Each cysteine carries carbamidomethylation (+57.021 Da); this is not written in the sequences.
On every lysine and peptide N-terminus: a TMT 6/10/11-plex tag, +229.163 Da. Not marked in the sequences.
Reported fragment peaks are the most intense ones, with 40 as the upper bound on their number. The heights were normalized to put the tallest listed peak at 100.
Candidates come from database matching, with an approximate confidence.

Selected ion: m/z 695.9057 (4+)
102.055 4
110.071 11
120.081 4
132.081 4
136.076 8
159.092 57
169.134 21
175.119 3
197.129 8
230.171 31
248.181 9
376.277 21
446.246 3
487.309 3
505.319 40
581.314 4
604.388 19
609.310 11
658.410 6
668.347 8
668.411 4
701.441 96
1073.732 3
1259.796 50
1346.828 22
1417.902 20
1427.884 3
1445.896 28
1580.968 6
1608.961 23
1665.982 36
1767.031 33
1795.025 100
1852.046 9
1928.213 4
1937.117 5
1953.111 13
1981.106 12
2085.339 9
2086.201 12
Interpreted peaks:
376.277,y1 +K
505.319,y2 +E
604.388,y3 +V
701.441,y4 +P
1073.732,b3 +KKE
1259.796,b5 +AD
1346.828,b6 +S
1445.896,b7 +V
1608.961,b8 +Y
1665.982,b9 +G
1795.025,b10 +E
1981.106,b11 +W
487.309,y2-H2O
1427.884,b7-H2O
1417.902,a7
1580.968,a8
1767.031,a10
1953.111,a11
169.134,int(VP-CO)
197.129,int(VP)
102.055,imm. E
136.076,imm. Y
159.092,imm. W
230.171,tag ion
What it could be: {"KKEADSVYGEWVPVEK": 0.99}
Chemical formula: C117[13C]16H210N24[15N]4O35; Monoisotopic mass: 2779.5932 Da; Bond coverage: 12 of 15; Organism: Homo sapiens; Order taken from the database: K1-E3, A4-D5

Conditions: The sample was obtained from Homo sapiens. Experimental condition: strain: iPSC line with NKX2-1 GFP and SFTPC tdTomato reporters; material: iPSC-derived alveolar epithelial type 2 cells; genotype: doxycycline-inducible KRAS G12D in AAVS1; extract: whole proteome; tmt mix: doxycycline vs vehicle. Digestion: trypsin. The mass spectrometer was Q Exactive HF-X. Fragment peaks have been charge-reduced to 1+ wherever their charge could be determined.